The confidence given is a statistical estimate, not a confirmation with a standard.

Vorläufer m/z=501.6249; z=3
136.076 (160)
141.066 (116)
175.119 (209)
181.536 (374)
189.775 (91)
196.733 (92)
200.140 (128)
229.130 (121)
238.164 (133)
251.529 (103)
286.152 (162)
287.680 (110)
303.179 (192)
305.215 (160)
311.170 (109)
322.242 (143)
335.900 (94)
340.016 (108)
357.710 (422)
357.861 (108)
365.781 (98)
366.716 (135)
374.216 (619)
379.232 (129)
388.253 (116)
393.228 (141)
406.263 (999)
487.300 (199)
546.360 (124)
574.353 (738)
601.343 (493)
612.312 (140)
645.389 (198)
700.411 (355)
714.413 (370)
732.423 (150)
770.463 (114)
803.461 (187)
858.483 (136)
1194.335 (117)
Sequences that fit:
* [TMTpro]-TPAASAVNLAGAR	almost certain
Modifications: a TMTpro tag on the N-terminus | Calculated mass: 1501.8537 Da | Precursor error: -0.6 ppm | Matched intensity: 62% | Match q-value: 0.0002 | Neutral mass: 1501.853 Da | Order taken from the database: P2-A3, G11-A12
Peaks accounted for: {"175.119": "y1 +R", "303.179": "y3 +GA", "374.216": "y4 +A", "487.300": "y5 +L", "601.343": "y6 +N", "700.411": "y7 +V", "858.483": "y9 +SA", "406.263": "b1 +[TMTpro]-T", "574.353": "b3 +PA", "645.389": "b4 +A", "732.423": "b5 +S", "803.461": "b6 +A", "229.130": "y2-NH3", "286.152": "y3-NH3", "714.413": "b5-H2O", "546.360": "a3", "305.215": "intact tag"}

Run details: Biological source: Mus musculus. The protease used was trypsin. Acquisition was done on Orbitrap Fusion.